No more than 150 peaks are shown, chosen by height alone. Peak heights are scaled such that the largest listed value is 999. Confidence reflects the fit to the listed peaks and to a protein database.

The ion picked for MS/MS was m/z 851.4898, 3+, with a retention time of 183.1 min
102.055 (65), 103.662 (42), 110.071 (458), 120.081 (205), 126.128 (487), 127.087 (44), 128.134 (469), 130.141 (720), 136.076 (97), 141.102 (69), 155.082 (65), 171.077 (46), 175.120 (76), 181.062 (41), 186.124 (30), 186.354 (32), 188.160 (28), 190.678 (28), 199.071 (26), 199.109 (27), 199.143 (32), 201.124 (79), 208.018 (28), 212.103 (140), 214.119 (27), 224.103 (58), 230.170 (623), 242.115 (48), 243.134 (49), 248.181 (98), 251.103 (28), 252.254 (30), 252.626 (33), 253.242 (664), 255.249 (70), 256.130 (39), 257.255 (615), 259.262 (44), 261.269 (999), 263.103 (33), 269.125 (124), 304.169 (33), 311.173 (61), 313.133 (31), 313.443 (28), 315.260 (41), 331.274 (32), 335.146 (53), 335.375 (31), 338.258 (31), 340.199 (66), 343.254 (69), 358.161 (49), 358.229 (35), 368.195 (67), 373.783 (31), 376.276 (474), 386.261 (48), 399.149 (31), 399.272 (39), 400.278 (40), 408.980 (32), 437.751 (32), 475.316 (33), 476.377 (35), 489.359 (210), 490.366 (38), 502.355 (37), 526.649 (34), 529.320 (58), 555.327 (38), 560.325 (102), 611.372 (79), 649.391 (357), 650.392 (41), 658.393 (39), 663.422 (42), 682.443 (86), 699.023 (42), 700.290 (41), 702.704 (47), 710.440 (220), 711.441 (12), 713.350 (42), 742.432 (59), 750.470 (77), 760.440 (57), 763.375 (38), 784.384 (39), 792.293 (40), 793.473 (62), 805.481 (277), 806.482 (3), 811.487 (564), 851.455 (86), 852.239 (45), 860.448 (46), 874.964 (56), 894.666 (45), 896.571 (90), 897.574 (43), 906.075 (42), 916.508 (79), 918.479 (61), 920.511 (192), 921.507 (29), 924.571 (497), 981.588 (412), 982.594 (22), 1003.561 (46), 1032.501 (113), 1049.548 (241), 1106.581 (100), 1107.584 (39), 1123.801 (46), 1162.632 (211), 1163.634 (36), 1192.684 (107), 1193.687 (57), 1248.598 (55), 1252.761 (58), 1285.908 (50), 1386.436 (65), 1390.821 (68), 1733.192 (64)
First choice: [+229.1629]-IGPNVTIGPNVVIEDGVC[+57.0215]IK[+229.1629] - 99%
Modifications: a TMT 6/10/11-plex tag on the N-terminus, carbamidomethylation on C18 and a TMT 6/10/11-plex tag on K20; Elemental formula: C108[13C]8H196N26[15N]2O33S; Calculated mass: 2551.4449 Da; Precursor mass error: +1.0 ppm; Explained intensity: 51%; Backbone bonds with an ion: 15 of 19; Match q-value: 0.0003; Order taken from the database: P3-N4, P9-N10, G16-V17
Peak identities: 102.055 (E immonium); 126.128 (tag reporter); 128.134 (tag reporter); 130.141 (tag reporter); 230.170 (intact tag); 269.125 (internal-GPN); 311.173 (internal-PNV); 315.260 (a1); 343.254 (b1); 358.161 (internal-IED); 368.195 (internal-GPNV); 376.276 (y1); 400.278 (b2); 489.359 (y2); 490.366 (y2 M+1); 611.372 (b4); 649.391 (y3); 650.392 (y3 M+1); 682.443 (a5); 710.440 (b5); 711.441 (b5 M+1); 793.473 (b6-H2O); 805.481 (y5); 806.482 (y5 M+1); 811.487 (b6); 896.571 (a7); 897.574 (a7 M+1); 920.511 (y6); 921.507 (y6 M+1); 924.571 (b7); 981.588 (b8); 982.594 (b8 M+1); 1049.548 (y7); 1162.632 (y8); 1163.634 (y8 M+1); 1192.684 (b10); 1193.687 (b10 M+1); 1390.821 (b12)

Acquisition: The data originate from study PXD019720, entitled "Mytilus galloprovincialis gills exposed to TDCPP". Source species: Mytilus galloprovincialis. Sample conditions: run type: fraction series; material: gills; mixed conditions: control, solvent control (acetone) and TDCPP 10 µg/L at 7 and 28 days; extract: high pH reversed-phase peptide fraction; fraction: fraction 5. Cleavage enzyme: trypsin. Data were collected on LTQ Orbitrap Elite.